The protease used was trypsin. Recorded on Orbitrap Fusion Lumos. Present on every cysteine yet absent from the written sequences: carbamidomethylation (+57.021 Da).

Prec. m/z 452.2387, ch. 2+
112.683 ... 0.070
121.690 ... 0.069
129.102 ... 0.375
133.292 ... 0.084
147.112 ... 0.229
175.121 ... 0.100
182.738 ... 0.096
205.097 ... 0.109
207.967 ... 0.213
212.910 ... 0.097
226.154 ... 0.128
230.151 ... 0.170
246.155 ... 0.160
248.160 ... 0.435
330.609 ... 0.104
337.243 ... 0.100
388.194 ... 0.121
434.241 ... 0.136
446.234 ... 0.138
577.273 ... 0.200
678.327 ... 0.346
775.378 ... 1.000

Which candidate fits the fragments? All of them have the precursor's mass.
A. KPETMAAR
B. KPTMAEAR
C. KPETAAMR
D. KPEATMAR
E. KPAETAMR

(B)
Matched b and y ions by option: 6 for A, 8 for B, 5 for C, 6 for D and 5 for E.

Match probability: 99%
Marked peaks:
ion	m/z
y1	175.121
y2	246.155
y4	446.234
y5	577.273
y6	678.327
y7	775.378
y7^2+	388.194
b2	226.154